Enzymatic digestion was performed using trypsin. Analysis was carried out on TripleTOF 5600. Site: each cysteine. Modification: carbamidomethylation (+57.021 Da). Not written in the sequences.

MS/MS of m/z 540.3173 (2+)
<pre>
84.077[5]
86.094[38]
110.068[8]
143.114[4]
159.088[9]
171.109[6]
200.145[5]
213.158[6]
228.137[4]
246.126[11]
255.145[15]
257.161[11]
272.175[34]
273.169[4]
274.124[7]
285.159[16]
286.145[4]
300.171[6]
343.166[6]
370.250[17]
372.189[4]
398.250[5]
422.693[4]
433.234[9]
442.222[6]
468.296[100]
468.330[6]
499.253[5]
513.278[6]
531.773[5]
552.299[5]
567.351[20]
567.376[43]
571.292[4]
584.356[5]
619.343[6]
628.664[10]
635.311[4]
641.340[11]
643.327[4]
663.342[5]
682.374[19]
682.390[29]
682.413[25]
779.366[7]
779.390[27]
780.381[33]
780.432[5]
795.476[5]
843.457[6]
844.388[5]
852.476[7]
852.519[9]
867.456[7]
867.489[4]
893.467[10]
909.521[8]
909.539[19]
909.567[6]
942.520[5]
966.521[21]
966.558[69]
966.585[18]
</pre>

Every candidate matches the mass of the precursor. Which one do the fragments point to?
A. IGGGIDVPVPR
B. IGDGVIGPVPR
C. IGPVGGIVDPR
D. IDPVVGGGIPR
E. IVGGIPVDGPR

A (IGGGIDVPVPR).

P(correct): 99%
Assignments:
  86.094 L/I immonium
  228.137 b3
  255.145 y2-17
  257.161 a4
  272.175 y2
  285.159 b4
  370.250 a5
  398.250 b5
  468.296 y4
  513.278 b6
  567.351 y5
  682.390 y6
  795.476 y7
  909.521 y9
  966.521 y10